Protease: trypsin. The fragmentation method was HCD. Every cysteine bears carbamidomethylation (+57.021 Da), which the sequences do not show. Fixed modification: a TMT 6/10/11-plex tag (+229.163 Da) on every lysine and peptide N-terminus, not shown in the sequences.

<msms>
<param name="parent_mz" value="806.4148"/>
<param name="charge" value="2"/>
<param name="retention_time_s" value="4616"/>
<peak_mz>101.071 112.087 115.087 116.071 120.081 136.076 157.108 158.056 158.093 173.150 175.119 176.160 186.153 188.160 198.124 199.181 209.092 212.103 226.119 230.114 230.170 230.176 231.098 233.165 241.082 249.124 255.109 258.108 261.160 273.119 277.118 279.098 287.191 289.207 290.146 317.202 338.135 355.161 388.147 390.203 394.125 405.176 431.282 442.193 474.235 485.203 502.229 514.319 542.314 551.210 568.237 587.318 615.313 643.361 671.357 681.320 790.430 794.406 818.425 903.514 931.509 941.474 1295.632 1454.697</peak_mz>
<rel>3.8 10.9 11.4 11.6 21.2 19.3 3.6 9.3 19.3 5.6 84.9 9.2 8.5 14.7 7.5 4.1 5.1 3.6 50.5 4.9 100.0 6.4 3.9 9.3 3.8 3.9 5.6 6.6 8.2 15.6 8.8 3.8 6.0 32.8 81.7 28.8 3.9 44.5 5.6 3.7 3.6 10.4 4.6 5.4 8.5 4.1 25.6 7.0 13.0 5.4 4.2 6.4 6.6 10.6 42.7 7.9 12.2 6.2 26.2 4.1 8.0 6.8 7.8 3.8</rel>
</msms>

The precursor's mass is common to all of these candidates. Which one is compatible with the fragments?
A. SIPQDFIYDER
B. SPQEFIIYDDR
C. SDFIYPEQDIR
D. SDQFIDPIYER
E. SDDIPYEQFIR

SPQEFIIYDDR, listed as B.

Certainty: 99%
Assignments:
175.12	y1 +R
290.15	y2 +D
405.18	y3 +D
568.24	y4 +Y
681.32	y5 +I
794.41	y6 +I
941.47	y7 +F
1295.63	y10 +PQE
317.20	b1 +S
542.31	b3 +PQ
671.36	b4 +E
818.43	b5 +F
931.51	b6 +I
157.11	y1-H2O
158.09	y1-NH3
273.12	y2-NH3
388.15	y3-NH3
551.21	y4-NH3
289.21	a1
514.32	a3
643.36	a4
790.43	a5
903.51	a6
198.12	internal PQ-CO
226.12	internal PQ
230.11	internal QE-CO
233.17	internal FI-CO
249.12	internal EF-CO
258.11	internal QE
261.16	internal FI
277.12	internal EF
279.10	internal YD
355.16	internal PQE
390.20	internal EFI
394.13	internal YDD
502.23	internal PQEF
615.31	internal PQEFI
101.07	Q immonium
112.09	R-NH3 immonium
120.08	F immonium
136.08	Y immonium
230.17	tag ion